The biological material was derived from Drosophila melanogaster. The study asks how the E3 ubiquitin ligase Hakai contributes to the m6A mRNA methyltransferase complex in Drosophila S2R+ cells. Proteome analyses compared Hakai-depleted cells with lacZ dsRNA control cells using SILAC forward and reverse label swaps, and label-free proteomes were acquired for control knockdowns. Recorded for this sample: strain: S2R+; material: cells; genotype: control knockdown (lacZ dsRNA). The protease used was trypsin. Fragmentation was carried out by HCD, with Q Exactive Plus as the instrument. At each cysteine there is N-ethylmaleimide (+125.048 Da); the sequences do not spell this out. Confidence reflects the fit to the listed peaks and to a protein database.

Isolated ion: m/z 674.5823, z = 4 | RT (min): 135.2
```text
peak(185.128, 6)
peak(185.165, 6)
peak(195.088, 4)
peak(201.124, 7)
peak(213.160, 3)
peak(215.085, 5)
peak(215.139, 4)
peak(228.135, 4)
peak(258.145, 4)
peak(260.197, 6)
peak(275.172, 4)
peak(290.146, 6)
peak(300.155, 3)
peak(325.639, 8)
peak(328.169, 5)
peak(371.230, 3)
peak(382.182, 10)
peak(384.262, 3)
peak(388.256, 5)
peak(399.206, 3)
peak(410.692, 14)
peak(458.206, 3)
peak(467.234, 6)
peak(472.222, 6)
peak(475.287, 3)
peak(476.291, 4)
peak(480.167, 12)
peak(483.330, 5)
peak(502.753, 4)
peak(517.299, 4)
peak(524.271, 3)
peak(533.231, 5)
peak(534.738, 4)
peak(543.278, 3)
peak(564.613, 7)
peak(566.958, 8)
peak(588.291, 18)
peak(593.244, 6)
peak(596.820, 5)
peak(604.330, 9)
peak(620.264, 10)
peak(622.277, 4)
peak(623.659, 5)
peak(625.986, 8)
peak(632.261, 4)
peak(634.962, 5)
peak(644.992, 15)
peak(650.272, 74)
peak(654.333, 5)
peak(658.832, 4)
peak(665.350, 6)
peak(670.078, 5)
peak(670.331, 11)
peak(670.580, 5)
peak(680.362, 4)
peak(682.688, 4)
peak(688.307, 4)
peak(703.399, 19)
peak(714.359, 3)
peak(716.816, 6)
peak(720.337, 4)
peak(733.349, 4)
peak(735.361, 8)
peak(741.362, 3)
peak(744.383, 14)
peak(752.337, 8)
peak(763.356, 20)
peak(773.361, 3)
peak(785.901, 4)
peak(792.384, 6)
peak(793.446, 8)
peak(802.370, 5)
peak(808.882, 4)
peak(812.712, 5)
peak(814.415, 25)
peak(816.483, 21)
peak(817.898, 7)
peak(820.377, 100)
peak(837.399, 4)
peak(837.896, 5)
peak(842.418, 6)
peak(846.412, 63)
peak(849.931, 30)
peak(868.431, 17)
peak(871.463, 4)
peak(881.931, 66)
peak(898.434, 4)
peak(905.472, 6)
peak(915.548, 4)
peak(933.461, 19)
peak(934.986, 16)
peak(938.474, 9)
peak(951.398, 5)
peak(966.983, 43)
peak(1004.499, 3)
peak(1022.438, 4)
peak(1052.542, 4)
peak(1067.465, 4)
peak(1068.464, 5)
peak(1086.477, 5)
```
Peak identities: 820.377 = b8, 650.272 = b6, 881.931 = y15++, 846.412 = y14++, 966.983 = y17++, 849.931 = y15-CH4SO++, 814.415 = y14-CH4SO++, 763.356 = b7, 933.461 = b9, 588.291 = y15+++, 934.986 = y17-CH4SO++, 644.992 = y17+++, 744.383 = y12++, 410.692 = b8++, 480.167 = b4, 670.331 = parent-NH3++++, 382.182 = b7++, 938.474 = y16++, 625.986 = y16+++, 793.446 = y6, 325.639 = b6++, 735.361 = a7, 817.898 = y13++, 564.613 = y14+++, 792.384 = a8, 467.234 = b9++, 185.128 = int(LA), 665.350 = y10++, 905.472 = a9, 260.197 = y2, 812.712 = b22+++, 837.896 = y14-NH3++, 670.580 = parent-NH3++++ isotope, 670.078 = parent-H2O++++, 388.256 = y3, 802.370 = b8-H2O, 596.820 = y9++, 634.962 = b18+++, 195.088 = b2, 785.901 = y13-CH4SO++, 680.362 = y5, 517.299 = y4, 502.753 = b10++, 228.135 = int(GLG), 622.277 = a6, 632.261 = b6-H2O, 682.688 = y18+++, 371.230 = y3-NH3, 1004.499 = b10
Candidates: {"HGGCLGLGLAGM[Oxidation]GTHRQDLYEQLK": "almost certain, 99%"}
Elemental formula: C115H183N35O36S2
Calculated monoisotopic mass: 2694.3006 Da
Backbone bonds with an ion: 16 of 23
Species: Drosophila melanogaster
Neutral mass: 2694.300 Da